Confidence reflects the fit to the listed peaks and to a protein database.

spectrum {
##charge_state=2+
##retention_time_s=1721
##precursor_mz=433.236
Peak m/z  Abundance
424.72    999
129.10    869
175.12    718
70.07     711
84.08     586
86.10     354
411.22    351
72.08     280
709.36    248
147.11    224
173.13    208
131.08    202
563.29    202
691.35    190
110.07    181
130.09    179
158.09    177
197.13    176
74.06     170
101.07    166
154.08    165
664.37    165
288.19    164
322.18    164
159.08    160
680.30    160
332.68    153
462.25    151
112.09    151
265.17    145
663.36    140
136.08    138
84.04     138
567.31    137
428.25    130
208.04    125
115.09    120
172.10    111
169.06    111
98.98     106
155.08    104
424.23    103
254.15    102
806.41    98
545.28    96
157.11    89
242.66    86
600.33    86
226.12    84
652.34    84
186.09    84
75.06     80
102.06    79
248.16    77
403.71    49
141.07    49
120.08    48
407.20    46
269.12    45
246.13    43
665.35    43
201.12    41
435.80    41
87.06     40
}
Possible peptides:
#1 RGTFTQR | very high
Elemental formula: C36H60N14O11 | Intensity explained: 33% | Backbone bonds with an ion: 5 of 6 | Protein: Alpha-ketoglutarate decarboxylase (kgd, A0A9R0P5B5) | Precursor neutral mass: 864.457 Da
Peaks accounted for:
  175.12 y1
  652.34 y5
  709.36 y6
  462.25 b4
  563.29 b5
  691.35 b6
  157.11 y1-H2O
  158.09 y1-NH3
  545.28 b5-H2O
  663.36 a6
  424.23 precursor-H2O²⁺
  424.72 precursor-NH3²⁺
  74.06 imm T
  84.04 imm Q-NH3
  101.07 imm Q
  112.09 imm R-NH3
  120.08 imm F

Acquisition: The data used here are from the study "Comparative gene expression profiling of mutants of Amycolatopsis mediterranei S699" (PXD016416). In terms of species, the sample is from Amycolatopsis mediterranei S699. Experimental condition: material: cells. Protease: trypsin. Spectrometer: Q Exactive.